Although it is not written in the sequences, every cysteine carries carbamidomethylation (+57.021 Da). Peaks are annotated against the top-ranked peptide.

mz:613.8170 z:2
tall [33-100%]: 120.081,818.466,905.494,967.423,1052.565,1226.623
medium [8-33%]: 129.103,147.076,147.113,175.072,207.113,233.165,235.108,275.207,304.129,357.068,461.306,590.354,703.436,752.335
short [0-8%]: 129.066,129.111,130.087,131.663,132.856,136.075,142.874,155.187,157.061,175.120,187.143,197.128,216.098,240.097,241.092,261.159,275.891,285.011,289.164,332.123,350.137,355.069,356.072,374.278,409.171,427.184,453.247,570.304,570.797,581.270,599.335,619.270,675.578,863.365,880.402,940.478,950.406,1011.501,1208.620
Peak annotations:
  147.11 y1
  275.21 y2
  374.28 y3
  461.31 y4
  590.35 y5
  703.44 y6
  818.47 y7
  905.49 y8
  453.25 y8²⁺
  1052.57 y9
  570.30 y10²⁺
  175.07 b2
  409.17 b4
  129.10 y1-H2O
  130.09 y1-NH3
  157.06 b2-H2O
  304.13 b3-H2O
  619.27 b6-H2O
  147.08 a2
  1226.62 precursor
  207.11 int(SF-CO)
  235.11 int(SF)
  332.12 int(FSD-H2O)
  350.14 int(FSD)
  120.08 imm F
Peptide call: SSFSDLESVKK, 0.99
Modifications: none
Formula: C53H87N13O20
Error: +0.3 ppm
Bond coverage: 10 of 10
Source protein: 27 kDa hemolymph protein-like (LOC113502735, A0A7E5WJ87)
Location: 165-175
Species: Trichoplusia ni
Precursor neutral mass: 1225.619 Da

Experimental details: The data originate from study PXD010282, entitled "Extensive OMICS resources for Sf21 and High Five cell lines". Organisms in this study: Spodoptera frugiperda and Trichoplusia ni. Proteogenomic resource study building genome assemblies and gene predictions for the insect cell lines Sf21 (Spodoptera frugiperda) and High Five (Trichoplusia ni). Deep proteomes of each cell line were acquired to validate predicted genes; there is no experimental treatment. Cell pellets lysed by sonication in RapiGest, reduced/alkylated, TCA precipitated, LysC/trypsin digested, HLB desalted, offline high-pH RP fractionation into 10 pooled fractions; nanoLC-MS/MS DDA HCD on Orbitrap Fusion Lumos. enzyme=trypsin. Multiply charged fragments may be listed at their singly charged m/z, since the data were charge-deconvoluted.